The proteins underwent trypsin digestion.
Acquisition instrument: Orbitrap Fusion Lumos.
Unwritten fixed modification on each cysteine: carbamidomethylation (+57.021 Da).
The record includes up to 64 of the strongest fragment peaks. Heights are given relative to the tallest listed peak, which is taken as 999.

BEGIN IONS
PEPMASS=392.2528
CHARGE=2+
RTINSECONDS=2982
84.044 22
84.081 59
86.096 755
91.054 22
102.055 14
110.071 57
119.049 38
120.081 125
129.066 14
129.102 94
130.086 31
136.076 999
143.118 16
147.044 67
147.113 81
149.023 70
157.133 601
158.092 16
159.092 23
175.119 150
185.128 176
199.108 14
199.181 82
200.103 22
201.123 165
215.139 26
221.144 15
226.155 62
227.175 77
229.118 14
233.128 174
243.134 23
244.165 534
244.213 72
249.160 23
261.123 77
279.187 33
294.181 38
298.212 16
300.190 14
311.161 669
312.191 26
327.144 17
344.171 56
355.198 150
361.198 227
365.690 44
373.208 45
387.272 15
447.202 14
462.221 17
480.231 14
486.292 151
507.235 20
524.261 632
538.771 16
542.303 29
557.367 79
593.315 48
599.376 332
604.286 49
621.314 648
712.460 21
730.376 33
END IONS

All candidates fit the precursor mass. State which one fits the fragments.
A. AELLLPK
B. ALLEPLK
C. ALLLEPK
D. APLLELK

Answer: C
Matches among the b and y ions: 3 for A, 7 for B, 9 for C and 2 for D.

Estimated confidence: 0.98
Annotation: imm(E-H2O) = 84.044, imm(K-NH3) = 84.081, imm(L/I) = 86.096, imm(E) = 102.055, y1-H2O = 129.102, y1-NH3 = 130.086, y1 = 147.113, a2 = 157.133, b2 = 185.128, y2-H2O = 226.155, y2 = 244.165, b3 = 298.212, y5++ = 300.190, y3-H2O = 355.198, y3 = 373.208, y4 = 486.292, y5 = 599.376, y6 = 712.460